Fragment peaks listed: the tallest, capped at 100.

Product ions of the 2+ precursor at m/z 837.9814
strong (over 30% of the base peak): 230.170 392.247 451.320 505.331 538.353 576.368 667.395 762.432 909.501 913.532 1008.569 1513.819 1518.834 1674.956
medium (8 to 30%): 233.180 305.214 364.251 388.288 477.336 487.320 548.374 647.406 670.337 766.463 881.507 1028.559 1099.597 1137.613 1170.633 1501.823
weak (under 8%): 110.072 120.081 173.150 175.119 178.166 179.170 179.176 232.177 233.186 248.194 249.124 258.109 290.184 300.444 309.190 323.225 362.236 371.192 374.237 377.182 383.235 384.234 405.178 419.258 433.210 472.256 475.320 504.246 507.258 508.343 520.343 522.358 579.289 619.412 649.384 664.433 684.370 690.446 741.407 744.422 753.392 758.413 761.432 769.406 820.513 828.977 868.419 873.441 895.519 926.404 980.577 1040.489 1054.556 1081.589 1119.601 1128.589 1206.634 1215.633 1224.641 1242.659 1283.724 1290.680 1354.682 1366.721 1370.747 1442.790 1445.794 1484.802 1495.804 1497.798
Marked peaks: 451.320 (y1+), 538.353 (y2+), 667.395 (y3+), 766.463 (y4+), 913.532 (y5+), 1028.559 (y6+), 1099.597 (y7+), 1170.633 (y8+), 1283.724 (y9+), 392.247 (b1+), 505.331 (b2+), 576.368 (b3+), 647.406 (b4+), 762.432 (b5+), 909.501 (b6+), 1008.569 (b7+), 1137.613 (b8+), 1224.641 (b9+), 520.343 (y2-H2O+), 649.384 (y3-H2O+), 895.519 (y5-H2O+), 1081.589 (y7-H2O+), 487.320 (b2-H2O+), 744.422 (b5-H2O+), 1119.601 (b8-H2O+), 1206.634 (b9-H2O+), 364.251 (a1+), 477.336 (a2+), 548.374 (a3+), 619.412 (a4+), 881.507 (a6+), 980.577 (a7+), 828.977 (p-H2O++), 1674.956 (p+), 258.109 (internal-AAD), 371.192 (internal-LAAD), 405.178 (internal-AADF), 433.210 (internal-ADFV), 120.081 (Imm-F), 305.214 (tag ion)
Interpretation: [TMTpro]-SLAADFVESK[TMTpro]
Assignment confidence: very strong
Modifications: a TMTpro tag on the N-terminus and a TMTpro tag on K10 | Precursor error: -0.2 ppm | Matched intensity: 67% | From protein: Albumin (ALB, P02768) | Species: Homo sapiens | Peptide ends: one end was not made by the enzyme | Residues whose order the peaks leave open: none

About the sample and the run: Material from Homo sapiens was analysed. Protease used: trypsin. MS used: Q Exactive HF-X. The peak lists were processed by MaxQuant, which moves fragments of known charge to their 1+ m/z.